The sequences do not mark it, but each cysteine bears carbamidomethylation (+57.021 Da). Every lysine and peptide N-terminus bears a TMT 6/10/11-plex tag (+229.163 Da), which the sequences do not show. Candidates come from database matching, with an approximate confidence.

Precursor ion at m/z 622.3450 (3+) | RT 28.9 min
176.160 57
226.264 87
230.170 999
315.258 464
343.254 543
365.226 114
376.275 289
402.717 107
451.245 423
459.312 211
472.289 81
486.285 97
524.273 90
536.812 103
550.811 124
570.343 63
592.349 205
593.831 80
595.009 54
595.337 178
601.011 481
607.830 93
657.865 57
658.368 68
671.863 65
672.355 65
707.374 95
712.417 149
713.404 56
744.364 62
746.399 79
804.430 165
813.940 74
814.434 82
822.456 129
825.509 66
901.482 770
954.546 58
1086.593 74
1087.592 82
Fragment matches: 376.275 = y1 +K, 365.226 = b4^2, 486.285 = b6^2 +LE, 550.811 = b7^2 +E, 607.830 = b8^2 +N, 671.863 = b9^2 +Q, 459.312 = y2-64, 712.417 = b4-17, 825.509 = b5-17, 954.546 = b6-17, 601.011 = prec-64^3, 230.170 = whole tag
Interpretation: TRLELEENQM[+15.9949]K
Reliability: fairly confident
Lower-ranked matches: none in contention
Modifications: oxidation on M10
Calculated monoisotopic mass: 1864.0130 Da
Intensity explained: 38%
Backbone bonds with an ion: 6 of 10
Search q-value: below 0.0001
Protein's organism: Homo sapiens
Measured neutral mass: 1864.013 Da
Residues whose order the peaks leave open: T1-E4, L5-E6

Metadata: Species: Homo sapiens. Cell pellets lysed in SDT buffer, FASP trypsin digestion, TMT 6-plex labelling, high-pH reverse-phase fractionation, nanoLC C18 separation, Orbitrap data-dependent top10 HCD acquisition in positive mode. Sample details: strain: SaOS-2; material: osteosarcoma cells; tmt mix: MST4 overexpression and empty vector control, three replicates each. The proteins were cleaved with trypsin. How were the spectra acquired? On Orbitrap Fusion, using HCD.